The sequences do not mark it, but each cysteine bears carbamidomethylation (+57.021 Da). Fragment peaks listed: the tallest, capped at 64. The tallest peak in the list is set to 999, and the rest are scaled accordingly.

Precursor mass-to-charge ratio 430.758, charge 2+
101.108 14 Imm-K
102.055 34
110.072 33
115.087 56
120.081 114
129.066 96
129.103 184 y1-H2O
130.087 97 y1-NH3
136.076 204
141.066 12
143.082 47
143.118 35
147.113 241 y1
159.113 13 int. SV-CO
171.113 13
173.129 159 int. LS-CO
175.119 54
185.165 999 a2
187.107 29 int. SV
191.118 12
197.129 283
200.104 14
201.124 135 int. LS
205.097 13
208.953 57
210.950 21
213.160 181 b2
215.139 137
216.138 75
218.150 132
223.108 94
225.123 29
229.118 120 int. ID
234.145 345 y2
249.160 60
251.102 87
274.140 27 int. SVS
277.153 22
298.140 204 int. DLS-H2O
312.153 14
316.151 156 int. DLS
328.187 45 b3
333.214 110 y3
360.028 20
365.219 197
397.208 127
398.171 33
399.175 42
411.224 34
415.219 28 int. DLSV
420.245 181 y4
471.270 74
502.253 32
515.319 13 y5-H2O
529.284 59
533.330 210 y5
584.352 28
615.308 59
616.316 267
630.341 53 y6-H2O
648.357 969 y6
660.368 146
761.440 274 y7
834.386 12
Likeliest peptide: VIDLSVSK (0.99)
Elemental formula: C38H69N9O13
Cleavages seen: 7 of 7
Taxon: Trypanosoma brucei
Residues whose order the peaks leave open: none

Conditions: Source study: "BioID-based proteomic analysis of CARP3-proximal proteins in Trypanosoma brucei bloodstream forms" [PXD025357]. The sample was prepared from Trypanosoma brucei. Experimental condition: material: cells; time: bloodstream form. The sample was digested using trypsin. Instrument for these spectra: Q Exactive. The software merged each recognised isotope cluster into one peak at charge 1.